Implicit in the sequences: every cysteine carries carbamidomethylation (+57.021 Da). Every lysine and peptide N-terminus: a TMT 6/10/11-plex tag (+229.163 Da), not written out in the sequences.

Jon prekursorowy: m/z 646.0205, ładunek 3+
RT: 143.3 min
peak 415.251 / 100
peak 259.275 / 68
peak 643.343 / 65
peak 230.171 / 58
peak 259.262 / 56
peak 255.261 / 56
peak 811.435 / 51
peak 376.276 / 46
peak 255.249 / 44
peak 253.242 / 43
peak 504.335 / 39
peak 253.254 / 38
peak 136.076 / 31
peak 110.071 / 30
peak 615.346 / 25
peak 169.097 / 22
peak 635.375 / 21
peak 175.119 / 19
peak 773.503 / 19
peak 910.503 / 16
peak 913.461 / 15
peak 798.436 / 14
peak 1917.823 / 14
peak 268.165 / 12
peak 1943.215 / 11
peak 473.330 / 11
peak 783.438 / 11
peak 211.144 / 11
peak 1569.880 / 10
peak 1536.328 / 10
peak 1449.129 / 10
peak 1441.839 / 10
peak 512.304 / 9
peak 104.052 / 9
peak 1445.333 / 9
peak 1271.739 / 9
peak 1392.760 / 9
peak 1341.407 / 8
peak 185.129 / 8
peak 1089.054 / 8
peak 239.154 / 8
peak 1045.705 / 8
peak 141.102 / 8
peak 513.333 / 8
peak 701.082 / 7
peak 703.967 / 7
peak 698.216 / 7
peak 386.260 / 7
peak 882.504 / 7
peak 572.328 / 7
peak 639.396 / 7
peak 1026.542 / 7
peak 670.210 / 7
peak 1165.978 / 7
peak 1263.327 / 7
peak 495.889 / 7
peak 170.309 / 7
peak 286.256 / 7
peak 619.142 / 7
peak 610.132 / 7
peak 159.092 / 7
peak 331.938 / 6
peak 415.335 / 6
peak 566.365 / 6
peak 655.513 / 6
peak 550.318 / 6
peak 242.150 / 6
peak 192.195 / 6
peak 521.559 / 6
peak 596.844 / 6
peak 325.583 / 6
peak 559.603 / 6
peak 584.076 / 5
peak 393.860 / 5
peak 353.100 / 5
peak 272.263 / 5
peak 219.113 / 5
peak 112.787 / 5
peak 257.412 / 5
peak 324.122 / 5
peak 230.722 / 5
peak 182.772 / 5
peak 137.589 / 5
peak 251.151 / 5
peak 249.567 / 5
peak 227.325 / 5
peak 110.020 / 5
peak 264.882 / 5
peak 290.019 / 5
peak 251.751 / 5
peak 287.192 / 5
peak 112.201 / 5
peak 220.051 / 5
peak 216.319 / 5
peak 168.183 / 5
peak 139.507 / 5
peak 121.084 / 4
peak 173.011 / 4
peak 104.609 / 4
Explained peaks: 376.276 is y1 +K, 504.335 is y2 +Q, 635.375 is y3 +M, 798.436 is y4 +Y, 913.461 is y5 +D, 1026.542 is y6 +L, 287.192 is b1 +G, 415.251 is b2 +Q, 512.304 is b3 +P, 643.343 is b4 +M, 811.435 is b6 +PA, 910.503 is b7 +V, 615.346 is a4, 783.438 is a6, 882.504 is a7, 268.165 is PAV internal, 104.052 is imm. M, 136.076 is imm. Y, 230.171 is whole tag
Possible identities:
1. GQPMPAVLDYMQK (confidence 0.99)
Modifications: only the fixed ones | Molecular formula: C81[13C]8H144N18[15N]2O23S2 | Precursor mass error: +1.7 ppm | Backbone bonds with an ion: 11 of 12 | Source protein: alpha-L-fucosidase (MGAL_10B017145, A0A8B6GG04) | Position in protein: 66-78 | Taxon: Mytilus galloprovincialis

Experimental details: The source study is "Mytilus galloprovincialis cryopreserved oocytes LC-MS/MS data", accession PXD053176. Sampled organism(s): Mytilus galloprovincialis. The sample: material: oocytes; multiplexed conditions: seawater control, DMSO 1.5 M, ethylene glycol 1.5 M, each cryoprotectant with flash freezing or monitored slow freezing; fraction: 6. Peptides were generated by digestion with trypsin. Data acquired on LTQ Orbitrap Elite.